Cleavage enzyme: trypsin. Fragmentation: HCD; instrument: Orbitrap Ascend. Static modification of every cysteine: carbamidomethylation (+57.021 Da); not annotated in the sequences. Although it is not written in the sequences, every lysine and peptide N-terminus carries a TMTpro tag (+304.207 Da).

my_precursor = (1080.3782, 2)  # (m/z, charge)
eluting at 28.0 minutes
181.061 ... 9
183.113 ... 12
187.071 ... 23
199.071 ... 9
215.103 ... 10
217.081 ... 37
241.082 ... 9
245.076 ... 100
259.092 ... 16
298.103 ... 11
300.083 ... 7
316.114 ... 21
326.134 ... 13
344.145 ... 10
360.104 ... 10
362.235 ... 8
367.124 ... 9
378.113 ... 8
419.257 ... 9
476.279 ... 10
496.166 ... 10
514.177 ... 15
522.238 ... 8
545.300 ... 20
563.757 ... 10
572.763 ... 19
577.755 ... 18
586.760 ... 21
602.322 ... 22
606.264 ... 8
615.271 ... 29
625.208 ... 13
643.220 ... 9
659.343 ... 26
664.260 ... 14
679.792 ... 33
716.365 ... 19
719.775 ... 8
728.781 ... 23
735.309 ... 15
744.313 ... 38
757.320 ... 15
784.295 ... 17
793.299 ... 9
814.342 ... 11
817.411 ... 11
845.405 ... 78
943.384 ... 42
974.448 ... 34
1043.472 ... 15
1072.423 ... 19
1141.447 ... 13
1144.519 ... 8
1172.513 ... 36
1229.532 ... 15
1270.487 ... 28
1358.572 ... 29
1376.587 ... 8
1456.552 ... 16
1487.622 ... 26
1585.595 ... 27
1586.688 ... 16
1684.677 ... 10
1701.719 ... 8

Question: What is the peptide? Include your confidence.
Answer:
* GGGS(ph)GGGEES(ph)EGEEVDED	very high, 99%

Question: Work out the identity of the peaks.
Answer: y3+ = 378.113 | b1+ = 362.235 | b2+ = 419.257 | b3+ = 476.279 | b6+ = 757.320 | b7+ = 814.342 | b8+ = 943.384 | b9+ = 1072.423 | y2-H2O+ = 245.076 | y3-H2O+ = 360.104 | b4-H3PO4+ = 545.300 | b5-H3PO4+ = 602.322 | b6-H3PO4+ = 659.343 | b7-H3PO4+ = 716.365 | b8-H3PO4+ = 845.405 | b9-H3PO4+ = 974.448 | b10-H3PO4+ = 1141.447 | b11-H3PO4+ = 1270.487 | b13-H3PO4+ = 1456.552 | b14-H3PO4+ = 1585.595 | b15-H3PO4+ = 1684.677 | int. GE = 187.071 | int. VD = 215.103 | int. EE-H2O = 241.082 | int. EE = 259.092 | int. GEE-H2O = 298.103 | int. GEE = 316.114 | int. EVD-H2O = 326.134 | int. EVD = 344.145

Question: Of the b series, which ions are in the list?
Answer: b1, b2, b3, b6, b7, b8 and b9.

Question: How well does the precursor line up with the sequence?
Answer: -0.3 ppm, based on a calculated m/z of 1080.3785.